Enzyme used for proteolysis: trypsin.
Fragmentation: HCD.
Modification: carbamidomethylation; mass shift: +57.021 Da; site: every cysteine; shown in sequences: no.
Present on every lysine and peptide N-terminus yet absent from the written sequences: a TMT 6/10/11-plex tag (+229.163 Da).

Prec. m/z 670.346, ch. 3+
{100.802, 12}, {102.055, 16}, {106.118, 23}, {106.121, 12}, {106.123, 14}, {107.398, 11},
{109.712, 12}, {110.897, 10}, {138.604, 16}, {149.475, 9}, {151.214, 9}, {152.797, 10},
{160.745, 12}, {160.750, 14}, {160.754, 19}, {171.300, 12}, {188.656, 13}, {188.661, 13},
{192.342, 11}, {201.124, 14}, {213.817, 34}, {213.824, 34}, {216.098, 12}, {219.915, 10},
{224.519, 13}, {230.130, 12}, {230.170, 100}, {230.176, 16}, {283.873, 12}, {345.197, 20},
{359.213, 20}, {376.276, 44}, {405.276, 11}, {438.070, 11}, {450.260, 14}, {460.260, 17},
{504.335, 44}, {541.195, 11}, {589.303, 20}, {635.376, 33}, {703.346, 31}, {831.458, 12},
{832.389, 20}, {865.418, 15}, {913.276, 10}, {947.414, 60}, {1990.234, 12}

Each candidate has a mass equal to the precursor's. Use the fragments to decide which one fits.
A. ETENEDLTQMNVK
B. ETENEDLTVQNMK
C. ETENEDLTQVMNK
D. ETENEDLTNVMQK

Option D.

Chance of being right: 99%
Ions assigned: 230.170 (whole tag) | 947.414 (b6) | 504.335 (y2) | 376.276 (y1) | 635.376 (y3) | 703.346 (b4) | 589.303 (b3) | 359.213 (b1) | 832.389 (b5) | 460.260 (b2) | 102.055 (Imm-E) | 831.458 (y5-NH3)